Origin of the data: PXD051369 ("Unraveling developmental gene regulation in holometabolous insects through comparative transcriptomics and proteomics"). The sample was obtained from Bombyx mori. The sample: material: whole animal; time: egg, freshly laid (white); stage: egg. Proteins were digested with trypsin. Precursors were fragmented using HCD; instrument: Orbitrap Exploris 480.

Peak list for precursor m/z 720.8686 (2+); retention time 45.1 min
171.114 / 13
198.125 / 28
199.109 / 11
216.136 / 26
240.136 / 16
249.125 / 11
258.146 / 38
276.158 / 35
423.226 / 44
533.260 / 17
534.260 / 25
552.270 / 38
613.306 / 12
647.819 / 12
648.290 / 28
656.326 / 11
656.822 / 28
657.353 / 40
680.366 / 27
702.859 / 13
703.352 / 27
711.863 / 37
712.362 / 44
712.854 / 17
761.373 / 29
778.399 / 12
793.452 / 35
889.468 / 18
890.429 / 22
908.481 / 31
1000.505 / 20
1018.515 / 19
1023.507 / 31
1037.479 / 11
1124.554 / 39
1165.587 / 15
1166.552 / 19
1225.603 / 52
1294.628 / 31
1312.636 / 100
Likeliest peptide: KSTTDDLKEFEK
Match confidence: very strong
Intensity explained: 80% | Bonds covered: 11 of 11 | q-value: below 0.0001 | Residues the ladder does not order: none
Fragment matches: y11 at 1312.64 | y10 at 1225.60 | y3 at 423.23 | prec-NH3 2+ at 712.36 | y9 at 1124.55 | y4 at 552.27 | y2-H2O at 258.15 | prec-H2O 2+ at 711.86 | y2 at 276.16 | y6 at 793.45 | y7 at 908.48 | b11 at 1294.63 | y8 at 1023.51 | b7 at 761.37 | b2-H2O at 198.13 | b6 at 648.29 | y11 2+ at 656.82 | y5 at 680.37 | b2 at 216.14 | y4-H2O at 534.26 | b9-H2O at 1000.51 | b9 at 1018.52 | b8 at 889.47 | b5 at 533.26 | b10 at 1165.59 | y10 2+ at 613.31 | b11 2+ at 647.82 | b2-NH3 at 199.11